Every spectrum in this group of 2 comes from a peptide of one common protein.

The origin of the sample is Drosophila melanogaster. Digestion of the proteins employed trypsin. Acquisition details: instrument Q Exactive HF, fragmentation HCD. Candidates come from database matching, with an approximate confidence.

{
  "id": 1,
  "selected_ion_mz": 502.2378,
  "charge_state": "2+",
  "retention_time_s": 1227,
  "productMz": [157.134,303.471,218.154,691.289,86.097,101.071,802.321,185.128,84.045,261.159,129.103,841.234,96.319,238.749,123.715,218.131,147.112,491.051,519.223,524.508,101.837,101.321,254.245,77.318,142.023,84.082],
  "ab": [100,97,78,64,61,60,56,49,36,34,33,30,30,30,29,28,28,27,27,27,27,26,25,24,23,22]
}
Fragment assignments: 147.11 (y1) | 261.16 (y2) | 691.29 (y6) | 185.13 (b2) | 129.10 (y1-H2O) | 802.32 (y7-NH3) | 157.13 (a2) | 84.05 (immonium E-H2O) | 84.08 (immonium K-NH3) | 86.10 (immonium L/I) | 101.07 (immonium Q)
Rank 1: ALQGDEENK
Confidence in the match: almost certain, 99%

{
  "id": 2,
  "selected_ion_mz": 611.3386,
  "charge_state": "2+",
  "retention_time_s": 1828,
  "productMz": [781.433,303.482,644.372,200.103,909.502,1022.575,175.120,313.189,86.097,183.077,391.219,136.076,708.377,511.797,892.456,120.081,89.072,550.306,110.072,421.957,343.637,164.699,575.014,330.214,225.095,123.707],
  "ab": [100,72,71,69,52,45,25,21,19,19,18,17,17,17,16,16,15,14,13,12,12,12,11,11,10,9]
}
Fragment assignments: 175.12 (y1) | 644.37 (y6) | 781.43 (y7) | 391.22 (y7++) | 909.50 (y8) | 1022.58 (y9) | 511.80 (y9++) | 200.10 (b2) | 313.19 (b3) | 892.46 (y8-NH3) | 183.08 (b2-NH3) | 86.10 (immonium L/I) | 110.07 (immonium H)
Rank 1: AQLQHGLEAVR
Confidence in the match: almost certain, 99%

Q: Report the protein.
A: E3 SUMO-protein ligase RanBP2 (Nup358, A0A0B4K7J2).